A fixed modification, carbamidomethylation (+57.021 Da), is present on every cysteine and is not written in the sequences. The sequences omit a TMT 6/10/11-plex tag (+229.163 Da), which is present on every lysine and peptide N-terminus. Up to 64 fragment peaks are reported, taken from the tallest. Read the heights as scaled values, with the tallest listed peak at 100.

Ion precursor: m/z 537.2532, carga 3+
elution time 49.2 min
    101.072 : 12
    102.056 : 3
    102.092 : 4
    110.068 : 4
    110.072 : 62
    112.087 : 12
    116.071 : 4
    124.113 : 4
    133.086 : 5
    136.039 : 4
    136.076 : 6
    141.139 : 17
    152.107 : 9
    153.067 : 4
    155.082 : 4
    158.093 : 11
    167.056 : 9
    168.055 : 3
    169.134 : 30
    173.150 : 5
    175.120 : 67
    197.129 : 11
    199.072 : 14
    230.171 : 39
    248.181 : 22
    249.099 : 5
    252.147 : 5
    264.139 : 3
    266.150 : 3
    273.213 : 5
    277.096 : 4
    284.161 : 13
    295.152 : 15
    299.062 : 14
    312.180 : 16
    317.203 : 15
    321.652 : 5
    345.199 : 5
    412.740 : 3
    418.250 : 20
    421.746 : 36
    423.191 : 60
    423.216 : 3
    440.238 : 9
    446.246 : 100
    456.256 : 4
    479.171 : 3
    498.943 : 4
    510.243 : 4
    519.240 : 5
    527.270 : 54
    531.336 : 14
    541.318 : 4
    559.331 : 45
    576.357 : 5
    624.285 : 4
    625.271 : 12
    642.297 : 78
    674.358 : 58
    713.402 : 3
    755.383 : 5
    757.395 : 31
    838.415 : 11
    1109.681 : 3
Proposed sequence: SELDT[Phospho]IDSQHR
Chance of being right: 99%
Next best: none
Mods: phosphorylation on T5
Molecular formula: C60[13C]4H106N18[15N]O27P
Calculated mass: 1608.7348 Da
Bond coverage: 10 of 10
Observed mass: 1608.738 Da
Residues whose order the peaks leave open: none
Annotated peaks:
- y1, 175.120
- y2, 312.180
- y3, 440.238
- y4, 527.270
- y4²⁺, 264.139
- y5, 642.297
- y5²⁺, 321.652
- y6, 755.383
- b1, 317.203
- b2, 446.246
- b3, 559.331
- b4, 674.358
- y1-NH3, 158.093
- y2-NH3, 295.152
- y3-NH3, 423.216
- y4-NH3, 510.243
- y5-H2O, 624.285
- y5-NH3, 625.271
- y7-H3PO4, 838.415
- b3-H2O, 541.318
- b5-H3PO4, 757.395
- a2, 418.250
- a3, 531.336
- Q immonium, 101.072
- E immonium, 102.056
- H immonium, 110.072
- R-NH3 immonium, 112.087
- whole tag, 230.171

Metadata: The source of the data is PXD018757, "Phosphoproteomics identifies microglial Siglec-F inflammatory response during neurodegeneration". Species sampled: Mus musculus. Conditions of this sample: method: TMT labelled, phosphopeptide enrichment, LC-MS/MS. Protease used: trypsin. Ions fragmented via HCD.